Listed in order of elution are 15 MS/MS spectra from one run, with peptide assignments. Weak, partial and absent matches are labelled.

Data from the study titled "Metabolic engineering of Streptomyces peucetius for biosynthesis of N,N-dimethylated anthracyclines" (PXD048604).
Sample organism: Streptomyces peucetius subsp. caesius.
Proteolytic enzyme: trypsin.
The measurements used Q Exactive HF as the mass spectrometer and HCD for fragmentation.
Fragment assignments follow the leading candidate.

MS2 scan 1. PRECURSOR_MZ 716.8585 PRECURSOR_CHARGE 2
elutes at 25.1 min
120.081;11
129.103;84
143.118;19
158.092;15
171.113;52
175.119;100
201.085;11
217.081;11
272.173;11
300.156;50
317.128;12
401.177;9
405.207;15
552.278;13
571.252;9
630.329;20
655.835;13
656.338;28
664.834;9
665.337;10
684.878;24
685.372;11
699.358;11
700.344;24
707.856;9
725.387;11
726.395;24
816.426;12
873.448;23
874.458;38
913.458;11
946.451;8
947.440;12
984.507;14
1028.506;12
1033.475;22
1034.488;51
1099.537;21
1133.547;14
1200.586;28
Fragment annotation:
ion	m/z
y1 +R	175.12
y7	630.33
y9 +VS	816.43
y10 +G	873.45
y11 +C(+57.02)	1033.48
b2 +VA	171.11
b3 +E	300.16
y1-NH3	158.09
y8-H2O	699.36
y8-NH3	700.34
a2	143.12
int(VC(+57.02)G)	317.13
y10 iso1	874.46
Match: VAEVC(+57.02)GVSGAAGAQR at M+1 - high
Mods: carbamidomethylation on C5 | Elemental formula: C57H98N20O21S | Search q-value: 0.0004 | Order not fixed by the main ion series: V1-A2, V7-S8, G9-Q14

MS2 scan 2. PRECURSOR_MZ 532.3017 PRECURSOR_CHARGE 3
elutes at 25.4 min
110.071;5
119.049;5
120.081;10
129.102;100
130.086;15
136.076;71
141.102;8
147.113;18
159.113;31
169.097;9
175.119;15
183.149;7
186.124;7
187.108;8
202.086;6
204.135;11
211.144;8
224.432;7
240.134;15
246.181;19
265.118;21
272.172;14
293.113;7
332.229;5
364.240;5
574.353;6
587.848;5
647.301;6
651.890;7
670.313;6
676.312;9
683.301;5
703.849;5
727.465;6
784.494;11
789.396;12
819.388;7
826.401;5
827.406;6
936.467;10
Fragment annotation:
ion	m/z
y1 +K	147.11
y2 +K(+57.02)	332.23
y4 +IE	574.35
y6 +PL	784.49
y9(2+) +FDK	587.85
y10(2+) +K	651.89
b2 +YE	293.11
b5 +KFD	683.30
y1-H2O	129.10
y1-NH3	130.09
a2	265.12
imm(F)	120.08
imm(Y)	136.08
Match: YEKFDKPLIEK(+57.02)K - medium

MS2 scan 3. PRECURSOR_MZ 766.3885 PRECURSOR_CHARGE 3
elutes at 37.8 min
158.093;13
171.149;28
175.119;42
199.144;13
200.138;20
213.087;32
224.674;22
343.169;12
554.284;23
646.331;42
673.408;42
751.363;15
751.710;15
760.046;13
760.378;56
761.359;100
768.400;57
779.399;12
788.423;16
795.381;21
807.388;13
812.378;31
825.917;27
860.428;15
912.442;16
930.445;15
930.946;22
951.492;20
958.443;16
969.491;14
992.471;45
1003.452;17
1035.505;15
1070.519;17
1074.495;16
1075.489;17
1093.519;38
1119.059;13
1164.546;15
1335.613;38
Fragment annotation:
ion	m/z
y1 +R	175.12
y6	673.41
y7 +D	788.42
y8 +Y	951.49
y13(2+)	768.40
y14(2+) +D	825.92
y19(2+)	1070.52
b6	646.33
b7 +D	761.36
b8 +V	860.43
b14(2+)	812.38
b16(2+) +TV	912.44
y1-NH3	158.09
y3-NH3	343.17
precursor-H2O(3+)	760.05
precursor-NH3(3+)	760.38
Match: RAFGVDDVQNSRYDTVIQGR at M+1 - fairly high
Mods: none | Elemental formula: C97H154N32O33 | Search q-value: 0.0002 | Order not fixed by the main ion series: A2-D6, Q9-R12, T15-V16, I17-G19

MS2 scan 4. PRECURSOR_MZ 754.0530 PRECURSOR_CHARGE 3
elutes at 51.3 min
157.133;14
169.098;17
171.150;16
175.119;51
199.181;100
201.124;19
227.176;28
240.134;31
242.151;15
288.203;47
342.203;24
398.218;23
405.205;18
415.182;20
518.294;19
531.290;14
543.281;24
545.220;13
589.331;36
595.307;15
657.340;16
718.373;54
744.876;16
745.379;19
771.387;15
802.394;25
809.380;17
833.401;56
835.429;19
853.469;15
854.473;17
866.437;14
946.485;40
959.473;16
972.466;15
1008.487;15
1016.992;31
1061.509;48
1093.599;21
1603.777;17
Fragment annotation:
ion	m/z
y1 +R	175.12
y3 +TE	405.21
y4 +L	518.29
y5 +A	589.33
y6 +E	718.37
y7 +D	833.40
y8 +L	946.49
y9 +D	1061.51
y10(2+) +K	595.31
y13(2+) +GLE	744.88
y14 +N(+0.98)	1603.78
y14(2+)	802.39
y15(2+) +K	866.44
y17(2+) +GE	959.47
y18(2+) +D	1016.99
b2 +II	227.18
b3 +D	342.20
b7	771.39
b12(2+)	657.34
a2	199.18
int(IDGE)	415.18
y13(2+) iso1	745.38
Match: IIDGEKN(+0.98)GLEKDLDEALTER at M+1 - fairly high
Mods: deamidation on N7 | Elemental formula: C95H159N25O38 | Order not fixed by the main ion series: G4-E5, G8-E10, T18-E19

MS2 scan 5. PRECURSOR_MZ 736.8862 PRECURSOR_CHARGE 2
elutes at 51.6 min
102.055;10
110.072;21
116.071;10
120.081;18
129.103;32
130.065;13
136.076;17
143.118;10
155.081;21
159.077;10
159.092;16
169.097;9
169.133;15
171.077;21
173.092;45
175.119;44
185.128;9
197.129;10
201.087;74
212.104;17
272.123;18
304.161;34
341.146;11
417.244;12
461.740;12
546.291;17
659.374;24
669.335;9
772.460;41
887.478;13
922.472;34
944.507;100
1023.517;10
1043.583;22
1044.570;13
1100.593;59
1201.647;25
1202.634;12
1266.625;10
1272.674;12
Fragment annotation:
ion	m/z
y1 +R	175.12
y2 +E	304.16
y3 +I	417.24
y4 +E	546.29
y5 +L	659.37
y6 +L	772.46
y7 +D	887.48
y8 +G	944.51
y9 +V	1043.58
y10 +G	1100.59
y11 +T	1201.65
y12 +A	1272.67
b2 +AE	201.09
b3 +A	272.12
a2	173.09
int(TG)	159.08
imm(E)	102.06
Match: AEATGVGDLLEIER - high
Mods: none | Elemental formula: C62H105N17O24 | Error: +4.1 ppm | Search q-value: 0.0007 | Specificity: one end was not made by the enzyme | Order not fixed by the main ion series: A1-E2

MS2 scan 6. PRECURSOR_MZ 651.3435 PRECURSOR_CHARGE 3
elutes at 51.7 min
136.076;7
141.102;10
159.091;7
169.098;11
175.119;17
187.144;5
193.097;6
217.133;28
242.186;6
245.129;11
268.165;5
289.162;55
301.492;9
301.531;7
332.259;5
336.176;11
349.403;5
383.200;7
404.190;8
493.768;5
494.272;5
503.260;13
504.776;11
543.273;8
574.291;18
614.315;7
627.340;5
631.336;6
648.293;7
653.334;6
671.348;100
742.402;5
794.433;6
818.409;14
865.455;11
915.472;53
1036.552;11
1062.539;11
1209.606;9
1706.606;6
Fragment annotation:
ion	m/z
y1 +R	175.12
y3 +GG	289.16
y4 +D	404.19
y5 +V	503.26
y6 +A	574.29
y7 +P	671.35
y7(2+)	336.18
y8 +F	818.41
y9 +P	915.47
y10 +F	1062.54
y11 +F	1209.61
b2 +KL	242.19
b5 +GED	543.27
b6 +A	614.32
b7 +K	742.40
b9 +FF	1036.55
y7-H2O	653.33
b3-H2O(2+)	141.10
int(PA)	169.10
int(FP-CO)	217.13
int(FP)	245.13
int(PAV)	268.17
Match: KLGEDAKFFPFPAVDGGR at M+1 - high
Mods: none | Elemental formula: C91H135N23O25 | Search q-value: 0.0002 | Order not fixed by the main ion series: K1-L2, G3-D5

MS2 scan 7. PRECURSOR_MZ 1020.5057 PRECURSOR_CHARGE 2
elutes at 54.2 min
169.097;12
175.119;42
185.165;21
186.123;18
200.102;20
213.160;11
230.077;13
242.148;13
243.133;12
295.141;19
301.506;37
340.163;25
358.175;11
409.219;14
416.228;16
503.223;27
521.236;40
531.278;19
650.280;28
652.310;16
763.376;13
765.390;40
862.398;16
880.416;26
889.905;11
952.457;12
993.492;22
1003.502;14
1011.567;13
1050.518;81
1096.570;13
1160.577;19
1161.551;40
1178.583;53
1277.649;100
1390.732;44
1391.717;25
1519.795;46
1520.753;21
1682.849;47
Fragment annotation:
ion	m/z
y1 +R	175.12
y3 +FS	409.22
y5 +NE	652.31
y6 +I	765.39
y7 +D	880.42
y8 +L	993.49
y9 +G	1050.52
y10 +Q	1178.58
y11 +V	1277.65
y12 +I	1390.73
y13 +E	1519.80
y14 +Y	1682.85
b2 +(+57.02)-DG	230.08
b3 +K	358.18
b4 +Y	521.24
b5 +E	650.28
b6 +I	763.38
y7-H2O	862.40
y10-NH3	1161.55
b3-H2O	340.16
b4-H2O	503.22
int(IV-CO)	185.17
int(GK)	186.12
int(IV)	213.16
int(EI)	243.13
Match: (+57.02)-DGKYEIVQGLDINEFSR - medium

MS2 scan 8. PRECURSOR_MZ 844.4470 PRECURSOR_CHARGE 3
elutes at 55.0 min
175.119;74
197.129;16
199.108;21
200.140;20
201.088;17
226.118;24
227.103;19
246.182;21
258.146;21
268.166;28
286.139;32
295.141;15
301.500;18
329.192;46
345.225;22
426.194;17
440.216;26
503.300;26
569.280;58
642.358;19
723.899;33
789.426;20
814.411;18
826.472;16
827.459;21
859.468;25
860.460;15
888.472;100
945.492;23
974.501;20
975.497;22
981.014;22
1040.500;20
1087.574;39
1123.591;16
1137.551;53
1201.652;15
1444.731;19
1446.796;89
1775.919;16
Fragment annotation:
ion	m/z
y2 +VK	246.18
y13	1446.80
y13(2+)	723.90
y14(2+) +M	789.43
y16 +PT	1775.92
y16(2+)	888.47
y17(2+) +N	945.49
y18(2+) +A	981.01
y21(2+) +N(+0.98)GI	1123.59
b7	642.36
b3-H2O	268.17
b5-H2O	440.22
int(GTV)	258.15
int(IN(+0.98)G)	286.14
Match: ATIN(+0.98)GIANPTMPEVGERYLGTVVK - fairly high
Mods: deamidation on N4 | Elemental formula: C111H183N29O36S | Error: +3.6 ppm | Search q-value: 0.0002 | Order not fixed by the main ion series: A1-I3, N4-I6, P9-T10, P12-V22, V23-K24

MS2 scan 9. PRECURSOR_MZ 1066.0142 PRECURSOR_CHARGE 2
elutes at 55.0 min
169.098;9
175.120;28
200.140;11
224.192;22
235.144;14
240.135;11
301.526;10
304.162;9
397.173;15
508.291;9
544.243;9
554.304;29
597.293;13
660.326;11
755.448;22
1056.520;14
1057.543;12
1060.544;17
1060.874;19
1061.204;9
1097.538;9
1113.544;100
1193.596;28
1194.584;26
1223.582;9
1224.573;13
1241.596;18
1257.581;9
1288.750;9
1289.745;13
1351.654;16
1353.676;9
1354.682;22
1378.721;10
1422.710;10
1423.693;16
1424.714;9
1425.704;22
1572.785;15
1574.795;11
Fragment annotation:
ion	m/z
y1 +R	175.12
y5	660.33
y10	1113.54
y11 +Q	1241.60
y12 +L	1354.68
y13 +A	1425.70
y14 +F	1572.79
y11-H2O	1223.58
y11-NH3	1224.57
b11-H2O	1097.54
Match: GGDDTLFALQPGAVEFGSH(+57.02)R - very low

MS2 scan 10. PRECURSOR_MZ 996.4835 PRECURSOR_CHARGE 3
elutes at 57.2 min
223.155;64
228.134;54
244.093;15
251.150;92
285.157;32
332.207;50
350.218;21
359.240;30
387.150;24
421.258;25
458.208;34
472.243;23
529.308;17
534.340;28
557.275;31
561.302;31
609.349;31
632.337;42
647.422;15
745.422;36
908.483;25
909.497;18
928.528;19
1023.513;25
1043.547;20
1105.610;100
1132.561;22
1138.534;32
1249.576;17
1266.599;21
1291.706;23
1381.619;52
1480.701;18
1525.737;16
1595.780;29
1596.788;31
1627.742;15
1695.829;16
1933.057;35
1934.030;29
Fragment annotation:
ion	m/z
y3 +ALR	359.24
y5 +SD	561.30
y6 +A	632.34
y7 +L	745.42
y8 +Y	908.48
y9 +D	1023.51
y10 +D	1138.53
y11 +Q	1266.60
y12 +D	1381.62
y13 +V	1480.70
y14 +F	1627.74
b2 +NI	228.13
b3 +G	285.16
b11	1132.56
y11-NH3	1249.58
Match: NIGVAEAKGEYVQ(+0.98)FVDQDDYLASDALR - medium; NIGVAEAKGEYVQFVDQDDYLASDALR at M+1 - very low
Either deamidation, or the instrument picked a heavier isotope.

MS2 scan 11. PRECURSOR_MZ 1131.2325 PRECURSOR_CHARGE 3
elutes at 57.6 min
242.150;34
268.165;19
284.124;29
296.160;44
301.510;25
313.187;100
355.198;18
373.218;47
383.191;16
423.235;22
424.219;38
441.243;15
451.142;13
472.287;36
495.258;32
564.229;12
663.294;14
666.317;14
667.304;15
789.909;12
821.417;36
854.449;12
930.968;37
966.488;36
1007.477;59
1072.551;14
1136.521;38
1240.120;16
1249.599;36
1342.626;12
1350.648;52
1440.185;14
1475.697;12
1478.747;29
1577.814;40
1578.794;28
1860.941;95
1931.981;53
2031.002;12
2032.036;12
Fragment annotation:
ion	m/z
y3 +PTR	373.22
y4 +V	472.29
y7 +GYE	821.42
y9 +GE	1007.48
y10 +E	1136.52
y11 +L	1249.60
y12 +T	1350.65
y13 +K	1478.75
y14 +V	1577.81
y17 +PAD	1860.94
y17(2+)	930.97
y18 +A	1931.98
y18(2+)	966.49
y20(2+) +LV	1072.55
y23(2+) +GYD	1240.12
y27(2+)	1440.19
b3 +QAL	313.19
b4 +Q	441.24
b3-NH3	296.16
b4-H2O	423.24
b4-NH3	424.22
b5-NH3	495.26
b7-H2O	666.32
b7-NH3	667.30
b13-H2O	1342.63
int(LQ)	242.15
int(VAP)	268.17
int(PAD)	284.12
int(PADV)	383.19
int(DGYD)	451.14
Match: QALQAGDIDGYDLVAPADVKTLEGEGYEVPTR at M+1 - high
Mods: none | Elemental formula: C148H232N38O53 | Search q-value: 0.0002 | Order not fixed by the main ion series: Q1-L3, G6-D9, G10-D12, L13-V14, P16-D18, G24-E25, G26-E28, P30-R32

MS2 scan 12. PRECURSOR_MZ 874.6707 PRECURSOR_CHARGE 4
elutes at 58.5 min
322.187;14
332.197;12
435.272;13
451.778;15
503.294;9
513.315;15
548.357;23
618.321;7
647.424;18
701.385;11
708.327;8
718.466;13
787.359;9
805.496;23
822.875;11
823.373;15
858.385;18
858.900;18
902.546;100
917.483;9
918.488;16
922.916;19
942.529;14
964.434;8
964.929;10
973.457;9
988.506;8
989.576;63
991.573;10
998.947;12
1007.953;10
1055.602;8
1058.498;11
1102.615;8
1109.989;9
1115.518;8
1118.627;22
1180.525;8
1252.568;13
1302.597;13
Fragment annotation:
ion	m/z
y2 +FR	322.19
y3 +L	435.27
y4 +L	548.36
y5 +V	647.42
y6 +A	718.47
y7 +S	805.50
y8 +P	902.55
y8(2+)	451.78
y9 +S	989.58
y10 +E	1118.63
b8	1058.50
b9 +G	1115.52
b10 +H	1252.57
b11(2+) +Y	708.33
b13(2+) +TG	787.36
b14(2+) +A	822.88
b15(2+) +A	858.39
b16(2+) +E	922.92
b20(2+)	1109.99
b17-H2O(2+)	964.43
b17-NH3(2+)	964.93
b18-H2O(2+)	1007.95
b22-NH3(2+)	1180.53
b14(2+) iso1	823.37
Match: TFEDFRYVGHYTGAAETSADGTESPSAVLLFR at M+1 - high
Mods: none | Elemental formula: C156H228N40O52 | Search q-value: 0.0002 | Order not fixed by the main ion series: T1-V8, T12-G13, T17-D20, G21-T22, F31-R32

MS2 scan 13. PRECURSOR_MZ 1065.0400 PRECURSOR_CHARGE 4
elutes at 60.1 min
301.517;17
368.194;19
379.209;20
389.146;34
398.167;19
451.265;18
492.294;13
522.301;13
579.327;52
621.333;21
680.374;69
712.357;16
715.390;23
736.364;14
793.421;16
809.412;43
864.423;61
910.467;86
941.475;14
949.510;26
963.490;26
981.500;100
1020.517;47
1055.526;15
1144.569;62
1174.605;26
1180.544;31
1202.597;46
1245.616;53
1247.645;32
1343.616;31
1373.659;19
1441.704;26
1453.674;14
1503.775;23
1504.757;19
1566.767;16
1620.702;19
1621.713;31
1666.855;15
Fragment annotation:
ion	m/z
y3 +YIR	451.27
y4 +A	522.30
y5 +G	579.33
y6 +T	680.37
y7 +E	809.41
y8 +T	910.47
y9 +A	981.50
y10 +Y	1144.57
y11 +T	1245.62
y12 +Q	1373.66
b3 +SWD	389.15
b6 +PLL	712.36
b14	1566.77
y9-H2O	963.49
int(PDGQ)	398.17
Match: SWDPLLAQDRDGVLVNKLNTTPDGQFQTYATETGAYIR at M+3 - medium

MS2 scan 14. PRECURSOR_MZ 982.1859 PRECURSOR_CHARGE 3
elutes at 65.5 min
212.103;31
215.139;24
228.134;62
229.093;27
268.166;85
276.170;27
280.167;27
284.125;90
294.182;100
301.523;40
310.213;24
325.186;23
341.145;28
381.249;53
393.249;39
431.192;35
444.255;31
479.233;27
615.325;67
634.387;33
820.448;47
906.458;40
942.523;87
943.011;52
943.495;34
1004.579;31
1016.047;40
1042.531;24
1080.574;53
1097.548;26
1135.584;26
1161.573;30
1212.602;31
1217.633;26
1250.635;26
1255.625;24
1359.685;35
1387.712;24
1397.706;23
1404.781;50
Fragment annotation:
ion	m/z
y2 +FK	294.18
y3 +V	393.25
y5 +QL	634.39
y7 +AD	820.45
y10 +PED	1161.57
y17(2+)	942.52
y18(2+) +F	1016.05
y21(2+) +FQQ	1217.63
y25(2+)	1387.71
b2 +(+57.02)-IG	228.13
b3 +P	325.19
y2-H2O	276.17
y20-NH3(2+)	1135.58
int(GPG)	212.10
int(PGE)	284.13
int(GPGE)	341.15
int(PGEF)	431.19
Match: (+57.02)-IGPGEFQQFPVSLGRLPEDADQLVFK - low

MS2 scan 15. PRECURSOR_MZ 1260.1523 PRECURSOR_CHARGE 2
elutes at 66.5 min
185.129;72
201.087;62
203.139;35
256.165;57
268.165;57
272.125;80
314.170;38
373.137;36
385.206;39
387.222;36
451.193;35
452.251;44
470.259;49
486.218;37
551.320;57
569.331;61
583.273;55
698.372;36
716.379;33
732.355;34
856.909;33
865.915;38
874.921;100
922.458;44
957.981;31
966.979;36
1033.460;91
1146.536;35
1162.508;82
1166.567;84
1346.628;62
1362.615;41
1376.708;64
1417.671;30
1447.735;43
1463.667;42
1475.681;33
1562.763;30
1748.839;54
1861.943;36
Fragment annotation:
ion	m/z
y2 +AL	203.14
b4	387.22
b7 +TVE	716.38
b11	1166.57
b13 +PI	1376.71
b14 +A	1447.74
b15 +D	1562.76
b17 +AD	1748.84
b17(2+)	874.92
b18 +L	1861.94
b19(2+) +A	966.98
y2-H2O	185.13
y3-H2O	256.17
b3-H2O	268.17
b5-H2O	470.26
b6-H2O	569.33
b7-H2O	698.37
b17-H2O(2+)	865.92
b18-H2O(2+)	922.46
b19-H2O(2+)	957.98
int(AE)	201.09
int(AEA)	272.13
int(LAE)	314.17
int(ADAD)	373.14
int(LAEA)	385.21
int(EPHS)	451.19
int(PIADAD)	583.27
Match: ATLTTVEPHSEPIADADLAEALAAL - fairly high
Mods: none | Elemental formula: C110H179N27O40 | Error: +3.9 ppm | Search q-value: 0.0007 | Specificity: one end was not made by the enzyme | Order not fixed by the main ion series: A1-T4, T5-E7, P8-E11, P12-I13, A16-D17, E20-A23, A24-L25